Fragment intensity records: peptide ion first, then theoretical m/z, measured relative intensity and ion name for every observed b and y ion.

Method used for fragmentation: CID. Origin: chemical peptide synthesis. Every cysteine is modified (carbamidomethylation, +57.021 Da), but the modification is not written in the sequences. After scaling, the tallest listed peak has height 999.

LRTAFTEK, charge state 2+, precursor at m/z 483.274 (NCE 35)
[852.457 89] y_7;
[819.436 999] b_7;
[696.356 112] y_6;
[690.393 321] b_6;
[595.309 55] y_5;
[589.346 202] b_5;
[524.271 28] y_4;
[442.277 98] b_4;
[410.222 66] b_7^2;
[377.203 104] y_3;
[371.240 32] b_3;
[348.682 16] y_6^2;
[298.158 46] y_5^2;
[295.176 14] b_5^2;
[276.155 78] y_2;
[270.192 52] b_2;
[221.642 9] b_4^2;
[147.113 160] y_1

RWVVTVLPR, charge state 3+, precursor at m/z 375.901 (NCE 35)
[969.588 1] y_8;
[951.577 1] b_8;
[854.525 2] b_7;
[783.509 1] y_7;
[741.441 114] b_6;
[684.440 4] y_6;
[642.372 219] b_5;
[585.372 594] y_5;
[541.325 491] b_4;
[485.298 140] y_8^2;
[484.324 433] y_4;
[476.292 9] b_8^2;
[442.256 501] b_3;
[427.766 324] b_7^2;
[392.258 4] y_7^2;
[385.256 999] y_3;
[371.224 1] b_6^2;
[343.188 69] b_2;
[342.724 69] y_6^2;
[321.690 384] b_5^2;
[272.172 711] y_2;
[271.166 360] b_4^2;
[242.666 4] y_4^2;
[221.632 9] b_3^2;
[193.132 91] y_3^2;
[175.119 41] y_1;
[172.097 4] b_2^2;
[136.589 24] y_2^2

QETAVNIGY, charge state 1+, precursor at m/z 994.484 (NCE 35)
[866.425 10] y_8;
[813.410 374] b_8;
[756.389 999] b_7;
[737.383 140] y_7;
[643.305 193] b_6;
[636.335 44] y_6;
[565.298 89] y_5;
[529.262 275] b_5;
[466.230 150] y_4;
[430.193 48] b_4;
[359.156 27] b_3;
[352.187 22] y_3

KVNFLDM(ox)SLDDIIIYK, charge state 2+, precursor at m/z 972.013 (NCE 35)
[1814.924 57] y_15;
[1796.914 96] b_15;
[1715.856 68] y_14;
[1633.851 498] b_14;
[1601.813 115] y_13;
[1520.766 468] b_13;
[1454.745 243] y_12;
[1407.682 341] b_12;
[1341.661 527] y_11;
[1294.598 427] b_11;
[1226.634 999] y_10;
[1179.571 385] b_10;
[1079.598 341] y_9;
[1064.544 101] b_9;
[992.566 151] y_8;
[951.460 89] b_8;
[907.966 185] y_15^2;
[898.961 51] b_15^2;
[879.482 224] y_7;
[864.428 111] b_7;
[858.432 88] y_14^2;
[817.429 66] b_14^2;
[801.410 39] y_13^2;
[764.455 430] y_6;
[760.887 158] b_13^2;
[727.876 28] y_12^2;
[717.393 924] b_6;
[704.345 302] b_12^2;
[671.334 25] y_11^2;
[649.428 515] y_5;
[647.803 174] b_11^2;
[613.820 17] y_10^2;
[602.366 276] b_5;
[590.289 25] b_10^2;
[540.303 14] y_9^2;
[536.344 233] y_4;
[496.787 6] y_8^2;
[489.282 78] b_4;
[476.234 2] b_8^2;
[423.260 334] y_3;
[342.214 70] b_3;
[310.176 260] y_2

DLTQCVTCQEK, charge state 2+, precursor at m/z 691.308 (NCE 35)
[1235.503 148] b_10;
[1153.498 92] y_9;
[1106.460 61] b_9;
[1052.450 205] y_8;
[978.402 71] b_8;
[924.391 669] y_7;
[818.371 133] b_7;
[764.361 278] y_6;
[717.324 154] b_6;
[665.292 737] y_5;
[633.794 39] y_10^2;
[618.255 131] b_5;
[577.252 999] y_9^2;
[564.245 342] y_4;
[526.729 249] y_8^2;
[462.699 13] y_7^2;
[458.225 55] b_4;
[404.214 68] y_3;
[382.684 7] y_6^2;
[333.150 2] y_5^2;
[330.166 89] b_3;
[276.155 42] y_2;
[229.118 55] b_2